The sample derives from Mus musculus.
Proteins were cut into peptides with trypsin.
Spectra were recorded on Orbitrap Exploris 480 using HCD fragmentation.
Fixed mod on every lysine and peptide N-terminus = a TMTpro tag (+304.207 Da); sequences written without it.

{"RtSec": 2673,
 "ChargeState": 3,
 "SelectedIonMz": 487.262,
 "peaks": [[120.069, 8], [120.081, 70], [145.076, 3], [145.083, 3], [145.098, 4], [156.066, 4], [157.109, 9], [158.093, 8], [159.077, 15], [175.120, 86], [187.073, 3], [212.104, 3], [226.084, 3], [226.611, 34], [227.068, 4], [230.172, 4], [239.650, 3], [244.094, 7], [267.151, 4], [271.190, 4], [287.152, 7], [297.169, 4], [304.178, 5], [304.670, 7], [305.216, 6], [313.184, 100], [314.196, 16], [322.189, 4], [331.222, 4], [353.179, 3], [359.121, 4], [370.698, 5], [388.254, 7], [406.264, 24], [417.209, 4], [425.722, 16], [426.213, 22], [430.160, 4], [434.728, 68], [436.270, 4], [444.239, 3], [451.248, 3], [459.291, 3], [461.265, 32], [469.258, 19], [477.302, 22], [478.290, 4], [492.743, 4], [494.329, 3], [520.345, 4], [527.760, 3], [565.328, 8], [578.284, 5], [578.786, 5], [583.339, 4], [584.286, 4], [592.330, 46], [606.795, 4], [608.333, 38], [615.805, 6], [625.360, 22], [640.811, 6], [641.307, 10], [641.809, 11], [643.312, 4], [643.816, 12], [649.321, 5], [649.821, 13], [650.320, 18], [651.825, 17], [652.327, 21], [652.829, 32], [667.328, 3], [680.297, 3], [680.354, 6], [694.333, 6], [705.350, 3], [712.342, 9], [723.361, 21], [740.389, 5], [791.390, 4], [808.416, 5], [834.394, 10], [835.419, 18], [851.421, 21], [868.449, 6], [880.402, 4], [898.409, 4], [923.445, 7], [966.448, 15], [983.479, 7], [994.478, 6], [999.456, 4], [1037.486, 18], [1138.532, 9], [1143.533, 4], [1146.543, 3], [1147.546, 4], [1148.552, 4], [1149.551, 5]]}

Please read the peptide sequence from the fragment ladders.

Precursor m/z = 487.262, charge = 3+, neutral mass = 1458.764 Da.

y series, read from the C-terminus, starting from water plus a proton (19.018):
y1 175.120: +156.102 = R
y2 331.222: +156.102 = R
y3 478.290: +147.068 = F
y4 625.360: +147.070 = F
y5 740.389: +115.029 = D
y6 868.449: +128.060 = Q
y7 983.479: +115.030 = D
Spacing between the final y ion and MH+: 476.29 = a gap that could be A + T, after taking off the terminal +304.21

b series, read from the N-terminus, beginning at a proton (1.007):
b1 406.264: +405.257 = T with the terminal +304.21
b2 477.302: +71.038 = A
b3 592.330: +115.028 = D
b5 835.419: +243.089 = a gap that could be D + Q, or E + N, or G + W

Match = TADQDFFRR, mass (calc.) = 1458.754 Da.

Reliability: near certain, 99%
Fragment ions:
  175.120 y1 +R
  331.222 y2 +R
  478.290 y3 +F
  239.650 y3++
  625.360 y4 +F
  313.184 y4++
  740.389 y5 +D
  370.698 y5++
  868.449 y6 +Q
  434.728 y6++
  983.479 y7 +D
  527.760 y8++ +A
  406.264 b1 +T
  477.302 b2 +A
  592.330 b3 +D
  835.419 b5 +QD
  157.109 y1-H2O
  158.093 y1-NH3
  314.196 y2-NH3
  461.265 y3-NH3
  608.333 y4-NH3
  304.670 y4-NH3++
  723.361 y5-NH3
  851.421 y6-NH3
  425.722 y6-H2O++
  426.213 y6-NH3++
  966.448 y7-NH3
  1037.486 y8-NH3
  459.291 b2-H2O
  159.077 int(AD-CO)
  187.073 int(AD)
  244.094 int(DQ)
  304.178 int(FR)
  359.121 int(DQD)
  430.160 int(ADQD)
  451.248 int(FFR)
  120.081 immonium F
  305.216 whole tag